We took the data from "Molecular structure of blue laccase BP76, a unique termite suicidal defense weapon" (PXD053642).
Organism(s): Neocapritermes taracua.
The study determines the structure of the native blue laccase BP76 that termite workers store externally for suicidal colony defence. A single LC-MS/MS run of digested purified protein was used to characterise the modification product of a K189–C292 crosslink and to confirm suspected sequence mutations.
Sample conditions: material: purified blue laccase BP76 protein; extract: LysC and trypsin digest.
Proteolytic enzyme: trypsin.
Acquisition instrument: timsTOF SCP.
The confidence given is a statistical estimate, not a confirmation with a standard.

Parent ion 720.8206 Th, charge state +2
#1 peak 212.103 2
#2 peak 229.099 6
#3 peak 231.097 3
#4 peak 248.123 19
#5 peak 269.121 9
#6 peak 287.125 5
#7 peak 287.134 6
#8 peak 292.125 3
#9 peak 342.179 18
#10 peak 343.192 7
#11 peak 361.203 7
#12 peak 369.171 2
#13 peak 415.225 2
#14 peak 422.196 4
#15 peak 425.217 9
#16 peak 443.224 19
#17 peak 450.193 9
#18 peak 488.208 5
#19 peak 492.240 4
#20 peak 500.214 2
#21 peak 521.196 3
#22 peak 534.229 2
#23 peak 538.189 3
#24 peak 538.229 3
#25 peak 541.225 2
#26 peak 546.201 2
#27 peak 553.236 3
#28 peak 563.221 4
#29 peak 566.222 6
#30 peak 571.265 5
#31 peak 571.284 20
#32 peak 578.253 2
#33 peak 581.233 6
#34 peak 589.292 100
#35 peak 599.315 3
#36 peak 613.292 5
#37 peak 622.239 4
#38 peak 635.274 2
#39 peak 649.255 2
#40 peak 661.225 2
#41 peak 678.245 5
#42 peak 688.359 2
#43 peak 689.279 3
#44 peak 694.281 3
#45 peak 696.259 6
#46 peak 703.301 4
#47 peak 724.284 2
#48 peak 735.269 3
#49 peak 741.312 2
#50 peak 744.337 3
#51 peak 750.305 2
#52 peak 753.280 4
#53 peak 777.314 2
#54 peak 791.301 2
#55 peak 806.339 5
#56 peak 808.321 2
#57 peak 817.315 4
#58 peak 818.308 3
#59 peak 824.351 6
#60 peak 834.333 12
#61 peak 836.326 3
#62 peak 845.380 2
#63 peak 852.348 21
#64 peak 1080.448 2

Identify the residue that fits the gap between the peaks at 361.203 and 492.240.
The difference is 131.037, which corresponds to methionine (M), residue mass 131.040.

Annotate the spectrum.
589.292 y5+ | 852.348 b8+ | 571.284 y5-H2O+ | 248.123 y2+ | 342.179 int(PML) | 834.333 b8-H2O+ | 269.121 b3-H2O+ | 450.193 b4+ | 361.203 y3+ | 343.192 y3-H2O+ | 824.351 a8+ | 581.233 b5+ | 287.134 b3+ | 229.099 int(PM) | 696.259 b6+ | 678.245 b6-H2O+ | 422.196 a4+ | 563.221 b5-H2O+ | 753.280 b7+ | 492.240 y4+ | 538.189 int(QYMD) | 553.236 a5+ | 231.097 y2-NH3+ | 292.125 int(QY) | 735.269 b7-H2O+ | 369.171 int(DGVP) | 1080.448 b10+ | 688.359 y6+

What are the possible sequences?
  GTQYMDGVPMLTQ (99%)